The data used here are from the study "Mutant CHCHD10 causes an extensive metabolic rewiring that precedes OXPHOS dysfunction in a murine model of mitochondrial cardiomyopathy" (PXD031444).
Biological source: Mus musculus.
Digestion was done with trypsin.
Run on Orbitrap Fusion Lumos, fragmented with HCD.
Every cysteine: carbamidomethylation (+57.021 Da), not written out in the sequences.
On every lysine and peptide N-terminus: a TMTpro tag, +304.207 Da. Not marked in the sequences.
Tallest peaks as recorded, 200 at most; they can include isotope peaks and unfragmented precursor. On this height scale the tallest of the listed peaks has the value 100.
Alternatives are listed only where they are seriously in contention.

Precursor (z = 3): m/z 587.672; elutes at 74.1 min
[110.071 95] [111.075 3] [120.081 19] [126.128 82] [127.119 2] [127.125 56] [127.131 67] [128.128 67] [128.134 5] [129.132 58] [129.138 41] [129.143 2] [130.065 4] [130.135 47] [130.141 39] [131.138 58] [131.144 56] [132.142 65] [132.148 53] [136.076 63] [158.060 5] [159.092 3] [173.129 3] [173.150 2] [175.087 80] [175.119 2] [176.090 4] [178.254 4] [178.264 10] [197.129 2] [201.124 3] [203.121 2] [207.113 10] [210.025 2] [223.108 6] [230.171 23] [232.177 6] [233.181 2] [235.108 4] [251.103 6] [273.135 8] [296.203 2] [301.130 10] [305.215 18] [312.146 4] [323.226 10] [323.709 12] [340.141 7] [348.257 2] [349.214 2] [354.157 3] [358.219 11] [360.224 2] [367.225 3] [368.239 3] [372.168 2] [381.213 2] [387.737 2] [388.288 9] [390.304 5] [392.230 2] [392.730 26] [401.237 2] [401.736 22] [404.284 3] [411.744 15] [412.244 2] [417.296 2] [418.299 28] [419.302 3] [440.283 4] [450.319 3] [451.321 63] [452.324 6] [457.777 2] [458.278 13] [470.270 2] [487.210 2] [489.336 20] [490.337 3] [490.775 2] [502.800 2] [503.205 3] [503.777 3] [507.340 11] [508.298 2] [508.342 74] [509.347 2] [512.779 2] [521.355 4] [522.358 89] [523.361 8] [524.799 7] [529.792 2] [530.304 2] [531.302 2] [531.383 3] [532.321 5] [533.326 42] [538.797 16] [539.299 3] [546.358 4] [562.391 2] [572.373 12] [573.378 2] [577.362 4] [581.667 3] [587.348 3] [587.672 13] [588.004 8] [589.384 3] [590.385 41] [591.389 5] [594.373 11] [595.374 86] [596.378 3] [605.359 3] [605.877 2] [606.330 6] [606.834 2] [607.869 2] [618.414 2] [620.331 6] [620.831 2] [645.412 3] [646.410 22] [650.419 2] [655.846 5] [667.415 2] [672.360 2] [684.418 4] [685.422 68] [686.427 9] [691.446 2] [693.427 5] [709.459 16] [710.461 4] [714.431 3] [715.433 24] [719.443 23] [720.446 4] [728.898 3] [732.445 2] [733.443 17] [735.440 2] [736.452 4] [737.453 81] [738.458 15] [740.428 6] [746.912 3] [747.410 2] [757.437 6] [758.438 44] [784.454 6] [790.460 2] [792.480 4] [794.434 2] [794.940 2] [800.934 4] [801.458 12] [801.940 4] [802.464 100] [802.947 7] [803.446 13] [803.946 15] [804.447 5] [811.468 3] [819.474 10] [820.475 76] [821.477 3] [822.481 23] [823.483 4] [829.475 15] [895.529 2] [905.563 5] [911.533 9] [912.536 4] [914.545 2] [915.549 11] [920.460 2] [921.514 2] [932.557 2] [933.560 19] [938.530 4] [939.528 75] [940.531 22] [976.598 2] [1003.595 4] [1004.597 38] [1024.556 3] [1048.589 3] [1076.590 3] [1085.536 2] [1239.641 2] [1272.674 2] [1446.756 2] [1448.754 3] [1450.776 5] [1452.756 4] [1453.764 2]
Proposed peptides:
#1 LATFW[Oxidation]HYAK (confidence 90%)
Modified residues: oxidation on W5 | Elemental formula: C73[13C]14H127N15[15N]4O19 | Monoisotopic mass: 1759.9907 Da | Share of listed intensity explained: 60% | Bond coverage: 8 of 8 | Source protein: ATP synthase F(0) complex subunit g, mitochondrial (Atp5mg, Q9CPQ8) | Order taken from the database: none
Fragment annotation:
immonium H: 110.071
immonium H iso1: 111.075
immonium F: 120.081
tag reporter: 126.128
tag reporter: 127.119
tag reporter: 127.125
tag reporter: 127.131
tag reporter: 128.128
tag reporter: 128.134
tag reporter: 129.132
tag reporter: 129.138
tag reporter: 129.143
tag reporter: 130.135
tag reporter: 130.141
tag reporter: 131.138
tag reporter: 131.144
tag reporter: 132.142
tag reporter: 132.148
immonium Y: 136.076
immonium W: 159.092
internal YA-CO: 207.113
internal YA: 235.108
internal HY-CO: 273.135
internal HY: 301.130
intact tag: 305.215
internal W[Oxidation]H-CO: 312.146
internal W[Oxidation]H: 340.141
internal HYA: 372.168
a1: 390.304
y4^2+: 411.744
y4^2+ iso1: 412.244
b1: 418.299
b1 iso1: 419.302
y1: 451.321
y1 iso1: 452.324
internal FW[Oxidation]H: 487.210
b2: 489.336
b2 iso1: 490.337
internal W[Oxidation]HY: 503.205
y5^2+: 512.779
y2: 522.358
y2 iso1: 523.361
b6-H2O^2+: 529.792
b6^2+: 538.797
b6^2+ iso1: 539.299
a3: 562.391
b3-H2O: 572.373
b3-H2O iso1: 573.378
p-H2O^3+: 581.667
p^3+: 587.672
p^3+ iso1: 588.004
b3: 590.385
b3 iso1: 591.389
b7^2+: 620.331
b7^2+ iso1: 620.831
b8^2+: 655.846
y3-H2O: 667.415
y8^2+: 672.360
y3: 685.422
y3 iso1: 686.427
a4: 709.459
a4 iso1: 710.461
b4-H2O: 719.443
b4-H2O iso1: 720.446
b4: 737.453
b4 iso1: 738.458
y4: 822.481
y4 iso1: 823.483
a5: 911.533
a5 iso1: 912.536
b5-H2O: 921.514
b5: 939.528
b5 iso1: 940.531
y5: 1024.556
a6: 1048.589
b6: 1076.590
b7: 1239.641
y7: 1272.674